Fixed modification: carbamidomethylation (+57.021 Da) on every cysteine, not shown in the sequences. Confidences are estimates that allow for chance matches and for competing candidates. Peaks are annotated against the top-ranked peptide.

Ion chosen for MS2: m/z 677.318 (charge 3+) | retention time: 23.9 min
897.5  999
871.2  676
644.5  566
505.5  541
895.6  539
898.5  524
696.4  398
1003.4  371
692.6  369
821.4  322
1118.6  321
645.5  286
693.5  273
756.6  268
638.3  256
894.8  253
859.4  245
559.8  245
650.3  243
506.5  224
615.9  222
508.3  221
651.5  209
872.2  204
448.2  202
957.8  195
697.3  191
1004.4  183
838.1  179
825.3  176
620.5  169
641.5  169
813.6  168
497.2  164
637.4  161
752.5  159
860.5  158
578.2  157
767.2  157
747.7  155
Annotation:
508.3: y4
559.8: y10++
692.6: y12++
696.4: y6
697.3: y6 isotope
756.6: y13++
838.1: y14++
859.4: y7
860.5: y7 isotope
1003.4: y9
1004.4: y9 isotope
1118.6: y10
Best hit: QLNYKHQDGSYSTFGER - firm
Matched intensity: 27%
Backbone bonds with an ion: 8 of 16
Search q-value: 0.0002
Observed mass: 2028.932 Da

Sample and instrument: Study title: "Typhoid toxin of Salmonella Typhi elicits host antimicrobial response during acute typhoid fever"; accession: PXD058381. Species of origin: Homo sapiens. Recorded for this sample: material: blood plasma, immunodepleted of 14 abundant proteins. The proteins had been digested by trypsin. Fragmentation: CID; instrument: LTQ Orbitrap Elite. The fragment scans are low resolution (about ±0.5 m/z).